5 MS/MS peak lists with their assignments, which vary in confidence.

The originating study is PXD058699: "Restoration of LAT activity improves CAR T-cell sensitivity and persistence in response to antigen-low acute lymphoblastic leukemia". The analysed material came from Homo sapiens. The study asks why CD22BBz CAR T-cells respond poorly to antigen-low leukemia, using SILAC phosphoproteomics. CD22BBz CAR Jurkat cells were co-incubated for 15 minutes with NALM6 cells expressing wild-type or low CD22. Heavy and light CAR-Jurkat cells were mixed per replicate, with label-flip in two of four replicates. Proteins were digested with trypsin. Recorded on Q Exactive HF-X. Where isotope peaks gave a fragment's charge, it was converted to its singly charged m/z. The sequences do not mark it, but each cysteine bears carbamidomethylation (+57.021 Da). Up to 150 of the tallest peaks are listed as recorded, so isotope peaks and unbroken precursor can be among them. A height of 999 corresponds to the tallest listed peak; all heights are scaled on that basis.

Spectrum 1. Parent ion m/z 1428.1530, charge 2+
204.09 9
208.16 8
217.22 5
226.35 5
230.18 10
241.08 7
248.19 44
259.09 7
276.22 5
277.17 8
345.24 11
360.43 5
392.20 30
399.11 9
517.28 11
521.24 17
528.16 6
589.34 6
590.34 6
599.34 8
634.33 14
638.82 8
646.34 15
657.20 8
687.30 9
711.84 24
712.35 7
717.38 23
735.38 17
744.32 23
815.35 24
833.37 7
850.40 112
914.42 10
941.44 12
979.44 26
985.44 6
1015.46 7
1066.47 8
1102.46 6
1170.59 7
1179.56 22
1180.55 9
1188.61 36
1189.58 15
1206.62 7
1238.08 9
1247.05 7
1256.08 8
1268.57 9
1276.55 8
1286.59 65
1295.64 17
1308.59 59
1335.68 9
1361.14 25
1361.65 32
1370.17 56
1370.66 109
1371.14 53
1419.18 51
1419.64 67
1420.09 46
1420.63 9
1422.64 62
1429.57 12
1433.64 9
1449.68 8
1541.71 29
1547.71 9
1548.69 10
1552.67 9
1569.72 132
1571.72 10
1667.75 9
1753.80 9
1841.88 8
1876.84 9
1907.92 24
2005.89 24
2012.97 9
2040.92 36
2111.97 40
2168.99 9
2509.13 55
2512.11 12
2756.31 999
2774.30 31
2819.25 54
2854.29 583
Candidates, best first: {"R[Label:13C(6)]NDEITDESLENFPSSTVAGGSQS[Phospho]PK[Label:2H(4)]": "75%", "R[Label:13C(6)]NDEITDESLENFPSSTVAGGS[Phospho]QSPK[Label:2H(4)]": "25%"}
Fragment matches, assuming the first:
- 230.18: y2-H2O
- 248.19: y2
- 277.17: b2
- 392.20: b3
- 521.24: b4
- 634.33: b5
- 646.34: y7-H3PO4
- 687.30: y6
- 717.38: y8-H3PO4
- 735.38: b6
- 744.32: y7
- 815.35: y8
- 833.37: b7-NH3
- 850.40: b7
- 914.42: y9
- 979.44: b8
- 1015.46: y10
- 1066.47: b9
- 1179.56: b10
- 1188.61: y13-H3PO4
- 1268.57: y13-H2O
- 1286.59: y13
- 1308.59: b11
- 1335.68: y14-H3PO4
- 1419.64: parent-NH3++
- 1422.64: b12
- 1433.64: y14
- 1541.71: a13
- 1547.71: y15
- 1552.67: b13-NH3
- 1569.72: b13
- 1753.80: b15
- 1876.84: y18
- 1907.92: y19-H3PO4
- 2005.89: y19
- 2040.92: b18
- 2111.97: b19
- 2168.99: b20

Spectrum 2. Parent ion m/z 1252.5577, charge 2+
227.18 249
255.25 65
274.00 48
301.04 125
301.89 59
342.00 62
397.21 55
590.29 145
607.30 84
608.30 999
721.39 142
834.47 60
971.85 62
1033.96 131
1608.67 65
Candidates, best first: {"ILLPSFQDS[Phospho]EDDDDILPNMDK[Label:2H(4)]": "50%", "ILLPS[Phospho]FQDSEDDDDILPNMDK[Label:2H(4)]": "40%"}
Fragment matches, assuming the first:
- 227.18: b2
- 397.21: y3
- 590.29: y10++
- 608.30: y5
- 721.39: y6
- 834.47: y7
- 1033.96: y18-H3PO4++

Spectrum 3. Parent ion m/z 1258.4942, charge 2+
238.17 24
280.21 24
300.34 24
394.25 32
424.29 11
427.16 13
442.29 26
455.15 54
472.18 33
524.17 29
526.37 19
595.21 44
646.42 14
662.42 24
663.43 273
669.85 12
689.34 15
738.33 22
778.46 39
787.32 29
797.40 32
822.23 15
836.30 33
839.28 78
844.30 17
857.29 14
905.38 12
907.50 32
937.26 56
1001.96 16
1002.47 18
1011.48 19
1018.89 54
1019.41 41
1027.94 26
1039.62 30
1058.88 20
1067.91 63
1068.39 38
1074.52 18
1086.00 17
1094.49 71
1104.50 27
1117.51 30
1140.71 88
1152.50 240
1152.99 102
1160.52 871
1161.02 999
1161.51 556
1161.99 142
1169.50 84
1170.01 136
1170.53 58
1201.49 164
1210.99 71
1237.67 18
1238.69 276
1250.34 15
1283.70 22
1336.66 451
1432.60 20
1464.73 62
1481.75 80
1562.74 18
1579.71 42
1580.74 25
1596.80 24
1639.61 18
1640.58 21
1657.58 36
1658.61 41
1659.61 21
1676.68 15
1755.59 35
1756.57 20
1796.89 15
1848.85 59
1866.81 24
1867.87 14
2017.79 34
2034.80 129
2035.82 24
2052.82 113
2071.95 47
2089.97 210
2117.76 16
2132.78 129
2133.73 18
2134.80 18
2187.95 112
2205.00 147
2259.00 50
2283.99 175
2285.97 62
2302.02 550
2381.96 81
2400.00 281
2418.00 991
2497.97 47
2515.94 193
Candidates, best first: {"DDSHS[Phospho]AEDS[Phospho]EDEK[Label:2H(4)]EDHK[Label:2H(4)]NVR[Label:13C(6)]": "95%"}
Share of listed intensity explained: 12%; Backbone bonds with an ion: 11 of 19
Fragment matches:
- 280.21: y2
- 394.25: y3
- 427.16: a4
- 455.15: b4
- 524.17: b5-H3PO4
- 526.37: y4
- 595.21: b6-H3PO4
- 663.43: y5
- 778.46: y6
- 822.23: b7
- 839.28: b8-H3PO4
- 907.50: y7
- 937.26: b8
- 1039.62: y8
- 1094.49: y18-H3PO4++
- 1250.34: b11-H3PO4
- 1283.70: y10
- 1481.75: y12-H3PO4
- 1579.71: y12
- 1596.80: y13-H3PO4
- 1755.59: b15-H3PO4
- 2187.95: y18-H3PO4

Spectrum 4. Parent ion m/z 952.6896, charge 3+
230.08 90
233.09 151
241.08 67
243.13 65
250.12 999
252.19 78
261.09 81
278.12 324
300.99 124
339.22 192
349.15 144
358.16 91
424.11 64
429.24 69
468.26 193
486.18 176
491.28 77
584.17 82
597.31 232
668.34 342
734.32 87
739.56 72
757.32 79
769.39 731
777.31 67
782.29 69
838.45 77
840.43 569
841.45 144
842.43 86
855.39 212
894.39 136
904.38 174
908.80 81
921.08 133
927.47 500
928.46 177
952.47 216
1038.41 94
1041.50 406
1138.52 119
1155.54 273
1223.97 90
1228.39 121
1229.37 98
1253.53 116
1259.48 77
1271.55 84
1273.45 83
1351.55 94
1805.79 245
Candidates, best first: {"NYAES[Phospho]DHSEDEDNDNNSATAEESTK[Label:2H(4)]": "50%", "NYAESDHS[Phospho]EDEDNDNNSATAEESTK[Label:2H(4)]": "45%"}
Fragment matches, assuming the first:
- 230.08: int(DN)
- 250.12: a2
- 252.19: y2
- 261.09: b2-NH3
- 278.12: b2
- 339.22: y3
- 349.15: b3
- 468.26: y4
- 597.31: y5
- 668.34: y6
- 769.39: y7
- 840.43: y8
- 927.47: y9
- 1041.50: y10
- 1138.52: y11-NH3
- 1155.54: y11
- 1228.39: b10
- 1253.53: y12-NH3

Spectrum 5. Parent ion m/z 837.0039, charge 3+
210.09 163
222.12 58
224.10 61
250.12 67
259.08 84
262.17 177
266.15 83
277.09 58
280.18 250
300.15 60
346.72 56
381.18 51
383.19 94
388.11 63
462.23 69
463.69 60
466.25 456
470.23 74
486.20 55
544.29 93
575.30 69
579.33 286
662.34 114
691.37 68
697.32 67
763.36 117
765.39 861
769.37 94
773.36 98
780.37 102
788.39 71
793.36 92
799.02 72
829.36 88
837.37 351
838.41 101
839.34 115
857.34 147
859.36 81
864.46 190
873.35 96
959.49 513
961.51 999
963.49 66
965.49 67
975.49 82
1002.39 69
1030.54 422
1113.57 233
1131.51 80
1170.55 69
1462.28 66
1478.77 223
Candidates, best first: {"EMEHNT[Phospho]VCAAGTS[Phospho]PVGEIGEEK[Label:2H(4)]": "85%"}
Share of listed intensity explained: 46%; Backbone bonds with an ion: 6 of 21
Fragment matches:
- 262.17: y2-H2O
- 280.18: y2
- 300.15: int(GEI)
- 383.19: int(PVGE)
- 466.25: y4
- 579.33: y5
- 765.39: y7
- 864.46: y8
- 961.51: y9
- 1030.54: y10-H3PO4